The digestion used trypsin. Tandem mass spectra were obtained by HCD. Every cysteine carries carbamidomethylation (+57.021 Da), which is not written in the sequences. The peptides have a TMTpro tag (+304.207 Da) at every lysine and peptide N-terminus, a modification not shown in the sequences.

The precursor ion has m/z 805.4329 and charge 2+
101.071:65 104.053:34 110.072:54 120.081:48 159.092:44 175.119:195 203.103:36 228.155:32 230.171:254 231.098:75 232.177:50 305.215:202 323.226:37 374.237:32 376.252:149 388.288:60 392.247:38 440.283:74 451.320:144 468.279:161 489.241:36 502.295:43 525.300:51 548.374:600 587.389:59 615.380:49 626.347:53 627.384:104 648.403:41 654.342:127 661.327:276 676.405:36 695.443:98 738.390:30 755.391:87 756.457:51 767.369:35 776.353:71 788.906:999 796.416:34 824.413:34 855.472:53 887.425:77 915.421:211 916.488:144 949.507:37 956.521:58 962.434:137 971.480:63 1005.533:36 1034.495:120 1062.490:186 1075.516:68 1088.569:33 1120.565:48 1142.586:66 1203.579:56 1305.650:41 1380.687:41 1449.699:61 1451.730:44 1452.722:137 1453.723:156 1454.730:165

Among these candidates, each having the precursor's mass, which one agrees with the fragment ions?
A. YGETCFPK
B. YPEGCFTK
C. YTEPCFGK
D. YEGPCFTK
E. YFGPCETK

YGETCFPK, candidate A.

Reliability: secure, 99%
Fragment ions:
y2: 548.374
b5: 915.421
tag ion: 305.215
b6: 1062.490
b1: 468.279
y1: 451.320
b3: 654.342
a6: 1034.495
y3: 695.443
b4: 755.391
a5: 887.425
a1: 440.283
y7: 1142.586
y5: 956.521
a3: 626.347
y4: 855.472
b2: 525.300
imm. F: 120.081